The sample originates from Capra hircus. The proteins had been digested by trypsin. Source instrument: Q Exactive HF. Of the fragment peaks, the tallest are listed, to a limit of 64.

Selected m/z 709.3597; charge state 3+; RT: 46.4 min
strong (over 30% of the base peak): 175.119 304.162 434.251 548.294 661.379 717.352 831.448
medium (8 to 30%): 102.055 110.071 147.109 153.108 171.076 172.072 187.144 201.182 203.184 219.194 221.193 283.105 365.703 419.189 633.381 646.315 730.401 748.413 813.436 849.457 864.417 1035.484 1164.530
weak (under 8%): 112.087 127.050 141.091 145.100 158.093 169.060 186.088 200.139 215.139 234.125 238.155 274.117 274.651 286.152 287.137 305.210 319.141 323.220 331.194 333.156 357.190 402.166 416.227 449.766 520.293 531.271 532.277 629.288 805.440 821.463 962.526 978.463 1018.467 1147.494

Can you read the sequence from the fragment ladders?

Precursor neutral mass is 2125.057 Da (m/z 709.3597, charge state 3+).

y series, C-terminal residue first, counted from water plus a proton (19.018):
y1 175.119: +156.101 = R
y2 304.162: +129.043 = E
y3 419.189: +115.027 = D
y4 532.277: +113.088 = L/I
y5 646.315: +114.038 = N
y6 717.352: +71.037 = A
y7 864.417: +147.065 = F
y8 978.463: +114.046 = N
y9 1035.484: +57.021 = G
y10 1164.530: +129.046 = E
MH+ exceeds the last y ion by 961.53, corresponding to a gap that this step does not resolve

In the b series, reading runs from the N-terminus and begins at a proton (1.007):
b1 434.251: +433.244 = E with the terminal +304.21
b2 548.294: +114.043 = N
b3 661.379: +113.085 = L/I
b4 748.413: +87.034 = S
b5 849.457: +101.044 = T

Between the cleavages of b 849.457 and y 1164.530, by the precursor mass: 113.08 = L/I

[+304.2054]-ENLSTIEGNFANIDER, calculated mass 2125.059 Da, is the peptide that was matched. Caveat: nothing in these steps tells L from I.

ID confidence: 0.99
Peak labels: 102.055 E immonium, 112.087 R-NH3 immonium, 158.093 y1-NH3, 172.072 internal GN, 175.119 y1, 186.088 internal AN, 187.144 internal TI-CO, 215.139 internal TI, 286.152 y2-H2O, 287.137 y2-NH3, 304.162 y2, 305.210 tag ion, 319.141 internal GNF, 333.156 internal NFA, 402.166 y3-NH3, 419.189 y3, 434.251 b1, 531.271 b2-NH3, 532.277 y4, 548.294 b2, 629.288 y5-NH3, 633.381 a3, 646.315 y5, 661.379 b3, 717.352 y6, 730.401 b4-H2O, 748.413 b4, 821.463 a5, 831.448 b5-H2O, 849.457 b5, 864.417 y7, 978.463 y8, 1018.467 y9-NH3, 1035.484 y9, 1147.494 y10-NH3, 1164.530 y10